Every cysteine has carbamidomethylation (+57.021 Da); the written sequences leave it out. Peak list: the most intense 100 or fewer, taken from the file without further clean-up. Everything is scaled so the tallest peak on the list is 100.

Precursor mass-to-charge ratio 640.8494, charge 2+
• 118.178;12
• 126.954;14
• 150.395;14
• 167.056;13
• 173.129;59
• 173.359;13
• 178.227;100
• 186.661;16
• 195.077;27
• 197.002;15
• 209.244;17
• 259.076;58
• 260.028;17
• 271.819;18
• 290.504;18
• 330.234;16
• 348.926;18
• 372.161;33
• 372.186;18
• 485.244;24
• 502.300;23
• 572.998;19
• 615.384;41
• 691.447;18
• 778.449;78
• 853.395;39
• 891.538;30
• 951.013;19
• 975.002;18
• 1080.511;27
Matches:
#1 EM[+15.9949]IIYLIQNK (prob. 90%)
Monoisotopic mass: 1279.6846 Da
Explained intensity: 36%
Bond coverage: 4 of 9
Species: Plasmodium berghei
Neutral mass: 1279.684 Da
Order not fixed by the main ion series: E1-I3, I7-K10
Ions assigned: y4 at 502.300; y5 at 615.384; y6 at 778.449; y7 at 891.538; y3-NH3 at 372.186; b2-H2O at 259.076; b3-H2O at 372.161; b4-H2O at 485.244

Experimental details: Sampled organism(s): Plasmodium berghei ANKA. The study examines how the cGMP-dependent protein kinase PKG controls calcium signals in malaria parasites through its partner protein ICM1. Phosphoproteomic analysis in Plasmodium berghei gametocytes maps a densely phosphorylated ICM1 region whose phosphorylation depends on PKG activity. The sample: strain: ANKA. The proteins were cleaved with trypsin. Recorded on Orbitrap Fusion Lumos.